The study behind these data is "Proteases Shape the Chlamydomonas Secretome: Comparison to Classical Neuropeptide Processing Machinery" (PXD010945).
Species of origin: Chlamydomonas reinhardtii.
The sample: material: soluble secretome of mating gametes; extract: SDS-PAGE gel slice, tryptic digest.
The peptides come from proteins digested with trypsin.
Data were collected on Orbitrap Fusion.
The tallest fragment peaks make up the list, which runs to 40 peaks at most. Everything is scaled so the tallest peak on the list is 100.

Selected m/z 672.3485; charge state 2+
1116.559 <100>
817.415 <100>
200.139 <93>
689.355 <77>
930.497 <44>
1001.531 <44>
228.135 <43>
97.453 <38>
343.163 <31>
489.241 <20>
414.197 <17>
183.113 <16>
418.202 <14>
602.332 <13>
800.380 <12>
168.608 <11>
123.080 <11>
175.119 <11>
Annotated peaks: 175.12 is y1 +R | 418.20 is y3 +NE | 489.24 is y4 +A | 602.33 is y5 +L | 689.36 is y6 +S | 817.42 is y7 +Q | 930.50 is y8 +L | 1001.53 is y9 +A | 1116.56 is y10 +D | 228.14 is b2 +NL | 343.16 is b3 +D | 414.20 is b4 +A | 800.38 is y7-NH3 | 200.14 is a2
ID: NLDALQSLANER
Probability correct: 99%
PTMs: none; Theoretical neutral mass: 1342.6841 Da; Explained intensity: 89%; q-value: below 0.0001; Taxon: Chlamydomonas reinhardtii; Order not fixed by the main ion series: N1-L2, N10-E11